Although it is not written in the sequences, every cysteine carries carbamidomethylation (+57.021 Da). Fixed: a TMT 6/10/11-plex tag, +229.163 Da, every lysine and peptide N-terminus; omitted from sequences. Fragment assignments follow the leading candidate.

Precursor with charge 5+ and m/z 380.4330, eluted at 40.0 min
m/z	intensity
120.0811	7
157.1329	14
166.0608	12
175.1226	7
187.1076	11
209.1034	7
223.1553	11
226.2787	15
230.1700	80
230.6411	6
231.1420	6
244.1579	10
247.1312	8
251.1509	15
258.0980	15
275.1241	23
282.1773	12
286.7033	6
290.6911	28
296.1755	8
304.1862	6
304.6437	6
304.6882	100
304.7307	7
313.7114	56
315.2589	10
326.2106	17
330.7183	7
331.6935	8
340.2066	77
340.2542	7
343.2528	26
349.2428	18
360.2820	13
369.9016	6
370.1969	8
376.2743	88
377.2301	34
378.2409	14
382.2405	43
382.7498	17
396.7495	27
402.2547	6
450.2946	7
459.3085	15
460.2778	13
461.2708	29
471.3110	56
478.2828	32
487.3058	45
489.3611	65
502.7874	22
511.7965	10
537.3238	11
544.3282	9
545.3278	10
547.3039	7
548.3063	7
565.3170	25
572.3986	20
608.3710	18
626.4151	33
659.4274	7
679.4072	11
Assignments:
209.1034  HA internal
223.1553  IH-28 internal
230.1700  cleaved tag
247.1312  HH-28 internal
251.1509  IH internal
275.1241  HH internal
296.1755  b3-17(2+)
304.6882  b3(2+)
313.7114  y3(2+)
315.2589  a1
331.6935  b4-17(2+)
340.2066  b4(2+)
343.2528  b1
376.2743  y1
382.2405  y4(2+)
396.7495  b5(2+)
461.2708  b6(2+)
471.3110  b2
489.3611  y2
502.7874  b7-18(2+)
511.7965  b7(2+)
608.3710  b3
626.4151  y3
679.4072  b4
Proposed sequence: IQHALETIHHLK
Confidence in the match: 99%
Alternatives: none close
Elemental formula: C81[13C]8H146N22[15N]2O21
Calculated mass: 1897.1303 Da
Precursor error: -0.9 ppm
Intensity explained: 61%
Bonds covered: 11 of 11
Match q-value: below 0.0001
Species: Homo sapiens
Observed mass: 1897.129 Da
Stretches of unproven order: none

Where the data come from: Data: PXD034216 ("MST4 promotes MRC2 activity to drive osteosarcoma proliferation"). Species: Homo sapiens. The sample: strain: SaOS-2; material: osteosarcoma cells; tmt mix: MST4 overexpression and empty vector control, three replicates each. Enzyme used for proteolysis: trypsin. Instrument: Orbitrap Fusion; fragmentation: HCD.